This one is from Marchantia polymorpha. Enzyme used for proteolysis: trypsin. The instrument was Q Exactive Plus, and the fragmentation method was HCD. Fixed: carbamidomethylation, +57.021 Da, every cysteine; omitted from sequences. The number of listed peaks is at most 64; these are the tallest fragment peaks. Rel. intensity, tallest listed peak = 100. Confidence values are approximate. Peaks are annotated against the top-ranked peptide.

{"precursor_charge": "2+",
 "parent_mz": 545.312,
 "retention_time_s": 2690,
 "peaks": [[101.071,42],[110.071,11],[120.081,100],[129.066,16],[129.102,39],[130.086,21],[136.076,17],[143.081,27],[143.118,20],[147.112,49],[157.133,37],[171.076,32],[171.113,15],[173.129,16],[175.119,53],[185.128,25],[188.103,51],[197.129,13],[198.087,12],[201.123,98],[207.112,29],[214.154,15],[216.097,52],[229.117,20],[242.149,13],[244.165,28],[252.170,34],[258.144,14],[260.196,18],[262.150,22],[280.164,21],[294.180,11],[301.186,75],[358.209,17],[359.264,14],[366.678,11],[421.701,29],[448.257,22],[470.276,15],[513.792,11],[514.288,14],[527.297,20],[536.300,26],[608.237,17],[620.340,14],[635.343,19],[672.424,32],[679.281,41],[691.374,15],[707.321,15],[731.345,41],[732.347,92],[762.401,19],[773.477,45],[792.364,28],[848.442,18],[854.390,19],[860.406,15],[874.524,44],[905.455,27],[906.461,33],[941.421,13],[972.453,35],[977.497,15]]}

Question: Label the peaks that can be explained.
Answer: 147.112 is y(1) +K, 260.196 is y(2) +I, 359.264 is y(3) +V, 672.424 is y(6) +AEI, 773.477 is y(7) +T, 874.524 is y(8) +T, 216.097 is b(2) +NT, 129.102 is y(1)-H2O, 130.086 is y(1)-NH3, 198.087 is b(2)-H2O, 188.103 is a(2), 536.300 is precursor-H2O(2+)

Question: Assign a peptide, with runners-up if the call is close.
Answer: NTTTAEIVIK
Probability correct: 99%

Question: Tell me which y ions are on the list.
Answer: y1, y2, y3, y6, y7 and y8.

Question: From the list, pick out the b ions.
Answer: b2.